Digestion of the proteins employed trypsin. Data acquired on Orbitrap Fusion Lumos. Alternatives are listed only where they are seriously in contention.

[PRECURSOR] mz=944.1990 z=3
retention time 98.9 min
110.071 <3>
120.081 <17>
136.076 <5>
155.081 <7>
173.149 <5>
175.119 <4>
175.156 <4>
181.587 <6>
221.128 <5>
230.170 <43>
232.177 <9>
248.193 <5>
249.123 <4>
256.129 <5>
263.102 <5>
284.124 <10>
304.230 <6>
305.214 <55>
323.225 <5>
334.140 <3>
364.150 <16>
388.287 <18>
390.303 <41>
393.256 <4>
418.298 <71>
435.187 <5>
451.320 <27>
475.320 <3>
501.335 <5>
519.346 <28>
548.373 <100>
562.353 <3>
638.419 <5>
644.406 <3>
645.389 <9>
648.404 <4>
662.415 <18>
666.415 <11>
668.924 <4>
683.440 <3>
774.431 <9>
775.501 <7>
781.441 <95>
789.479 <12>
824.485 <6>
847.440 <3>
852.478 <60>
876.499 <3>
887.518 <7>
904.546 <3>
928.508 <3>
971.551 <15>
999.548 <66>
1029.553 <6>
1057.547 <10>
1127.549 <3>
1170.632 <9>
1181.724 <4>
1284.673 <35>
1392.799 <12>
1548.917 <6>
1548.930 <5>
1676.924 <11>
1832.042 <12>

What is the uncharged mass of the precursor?
2829.575 Da, where the mass equals 3 times (m/z − 1.00728).

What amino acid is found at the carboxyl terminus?
Residue: lysine (K).

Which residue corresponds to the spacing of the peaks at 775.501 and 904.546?
The two peaks differ by 129.045; this matches glutamate (E), residue mass 129.043.

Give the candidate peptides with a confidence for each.
(tmtpro)-ITFDAFPGEPDK(tmtpro)ELNPK(tmtpro), probability 0.99

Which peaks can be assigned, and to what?
120.081 [Imm-F], 155.081 [int PG], 221.128 [int TF-CO], 249.123 [int TF], 263.102 [int FD], 284.124 [int PGE], 305.214 [whole tag], 334.140 [int FDA], 364.150 [int TFD], 390.303 [a1], 418.298 [b1], 435.187 [int TFDA], 451.320 [y1], 501.335 [b2-H2O], 519.346 [b2], 548.373 [y2], 562.353 [int K(tmtpro)E], 638.419 [a3], 644.406 [y3-H2O], 645.389 [y3-NH3], 648.404 [b3-H2O], 662.415 [y3], 666.415 [b3], 668.924 [y6²⁺], 774.431 [int EPDK(tmtpro)], 775.501 [y4], 781.441 [b4], 789.479 [int K(tmtpro)ELN], 824.485 [a5], 852.478 [b5], 887.518 [y5-NH3], 904.546 [y5], 928.508 [int PGEPDK(tmtpro)], 971.551 [a6], 999.548 [b6], 1548.930 [y8], 1832.042 [y11]

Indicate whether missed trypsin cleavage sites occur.
Total missed: 1 (after K12).

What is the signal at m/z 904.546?
For m/z 904.546, the assignment is y5: the last 5 residues (ELNPK), charge 1+.